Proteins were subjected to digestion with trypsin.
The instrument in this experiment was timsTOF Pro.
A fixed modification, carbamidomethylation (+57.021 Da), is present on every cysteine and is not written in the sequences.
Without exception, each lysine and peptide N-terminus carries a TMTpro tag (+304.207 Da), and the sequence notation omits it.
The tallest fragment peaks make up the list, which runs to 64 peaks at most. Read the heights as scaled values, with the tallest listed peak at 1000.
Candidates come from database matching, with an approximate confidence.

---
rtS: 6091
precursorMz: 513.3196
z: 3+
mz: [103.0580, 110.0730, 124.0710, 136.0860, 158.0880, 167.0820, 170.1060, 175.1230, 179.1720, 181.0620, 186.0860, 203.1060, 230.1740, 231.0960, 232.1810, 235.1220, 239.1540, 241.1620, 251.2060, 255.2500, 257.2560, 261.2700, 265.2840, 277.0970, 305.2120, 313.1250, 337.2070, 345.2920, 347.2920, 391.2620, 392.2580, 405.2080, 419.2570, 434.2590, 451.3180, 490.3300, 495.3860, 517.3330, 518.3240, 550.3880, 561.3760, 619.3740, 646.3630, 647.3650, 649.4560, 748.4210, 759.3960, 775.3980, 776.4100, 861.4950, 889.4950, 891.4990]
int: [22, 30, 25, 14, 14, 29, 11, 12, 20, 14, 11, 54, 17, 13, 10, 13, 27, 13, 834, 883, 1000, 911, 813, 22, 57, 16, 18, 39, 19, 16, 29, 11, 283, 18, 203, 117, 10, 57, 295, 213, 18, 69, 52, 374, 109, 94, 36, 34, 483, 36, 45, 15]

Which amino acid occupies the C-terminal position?
Lysine, i.e. K.

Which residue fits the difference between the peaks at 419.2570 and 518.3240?
Gap: 99.0670 | Match: valine (V) | Residue mass: 99.0684

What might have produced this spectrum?
NVEEIVVK - 99%

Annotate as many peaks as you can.
305.2120 cleaved tag; 391.2620 a1+; 419.2570 b1+; 451.3180 y1+; 490.3300 a2+; 518.3240 b2+; 550.3880 y2+; 619.3740 a3+; 647.3650 b3+; 649.4560 y3+; 776.4100 b4+; 861.4950 a5+; 889.4950 b5+

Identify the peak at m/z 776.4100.
What appears at m/z 776.4100 is b4+, namely the first 4 residues (NVEE), charge 1+.

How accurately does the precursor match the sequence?
The expected m/z is 513.3197, making the error -0.2 ppm.

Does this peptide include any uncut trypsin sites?
There are none.